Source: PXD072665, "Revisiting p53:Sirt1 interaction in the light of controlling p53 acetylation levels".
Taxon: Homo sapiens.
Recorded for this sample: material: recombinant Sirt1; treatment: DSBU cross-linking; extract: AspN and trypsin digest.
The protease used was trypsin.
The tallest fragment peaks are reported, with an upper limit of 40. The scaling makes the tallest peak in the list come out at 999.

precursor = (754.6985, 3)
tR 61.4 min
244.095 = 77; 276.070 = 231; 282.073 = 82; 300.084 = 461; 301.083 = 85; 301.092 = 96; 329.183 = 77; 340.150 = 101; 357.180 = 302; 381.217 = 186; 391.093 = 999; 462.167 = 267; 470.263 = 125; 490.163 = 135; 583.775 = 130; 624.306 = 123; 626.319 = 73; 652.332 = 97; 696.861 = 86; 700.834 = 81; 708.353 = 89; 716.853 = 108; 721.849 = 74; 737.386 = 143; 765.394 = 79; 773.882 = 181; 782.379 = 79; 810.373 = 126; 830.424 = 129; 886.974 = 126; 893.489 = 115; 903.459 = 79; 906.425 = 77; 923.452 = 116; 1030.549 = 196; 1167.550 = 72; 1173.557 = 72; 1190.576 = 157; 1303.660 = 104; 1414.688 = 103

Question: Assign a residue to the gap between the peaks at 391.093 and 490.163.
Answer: The distance between the peaks is 99.070, which fits the residue mass of valine (V), 99.068.

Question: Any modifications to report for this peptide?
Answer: Yes, list carbamidomethylation on C2 and carbamidomethylation on C10.

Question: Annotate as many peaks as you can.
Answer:
m/z 244.095: internal-NE
m/z 276.070: b2
m/z 357.180: internal-INE
m/z 381.217: y3
m/z 391.093: b3
m/z 462.167: a4
m/z 470.263: internal-IINE
m/z 490.163: b4
m/z 624.306: y6
m/z 652.332: y11++
m/z 708.353: y12-NH3++
m/z 716.853: y12++
m/z 737.386: y7
m/z 773.882: y13++
m/z 830.424: y14++
m/z 886.974: y15++
m/z 893.489: y8
m/z 1030.549: y9
m/z 1173.557: y10-NH3
m/z 1190.576: y10
m/z 1303.660: y11
m/z 1414.688: y12-H2O

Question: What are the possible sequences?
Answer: DC(+57.02)DVIINELC(+57.02)HRLGGEYAK (99%)